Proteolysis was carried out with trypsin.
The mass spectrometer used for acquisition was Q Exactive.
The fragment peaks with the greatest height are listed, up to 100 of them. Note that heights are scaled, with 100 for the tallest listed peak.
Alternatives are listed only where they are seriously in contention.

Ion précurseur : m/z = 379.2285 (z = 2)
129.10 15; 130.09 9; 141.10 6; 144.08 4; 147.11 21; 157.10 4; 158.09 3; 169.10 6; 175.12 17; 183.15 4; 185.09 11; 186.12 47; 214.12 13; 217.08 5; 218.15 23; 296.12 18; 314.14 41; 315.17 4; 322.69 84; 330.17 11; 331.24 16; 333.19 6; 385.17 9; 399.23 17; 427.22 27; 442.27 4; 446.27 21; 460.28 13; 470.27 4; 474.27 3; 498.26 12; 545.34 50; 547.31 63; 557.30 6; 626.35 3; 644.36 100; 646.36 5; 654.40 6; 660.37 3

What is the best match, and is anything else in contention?
1. IPSEIAK (prob. 0.99)

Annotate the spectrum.
147.11 (y1) | 218.15 (y2) | 331.24 (y3) | 460.28 (y4) | 547.31 (y5) | 644.36 (y6) | 322.69 (y6^2) | 427.22 (b4) | 129.10 (y1-H2O) | 130.09 (y1-NH3) | 442.27 (y4-H2O) | 626.35 (y6-H2O) | 183.15 (a2) | 399.23 (a4) | 157.10 (PS-CO internal) | 185.09 (PS internal) | 217.08 (SE internal) | 296.12 (PSE-H2O internal) | 314.14 (PSE internal) | 330.17 (SEI internal) | 498.26 (PSEIA internal)

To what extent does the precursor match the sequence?
That is an error of +5.7 ppm, since the calculated m/z is 379.2264.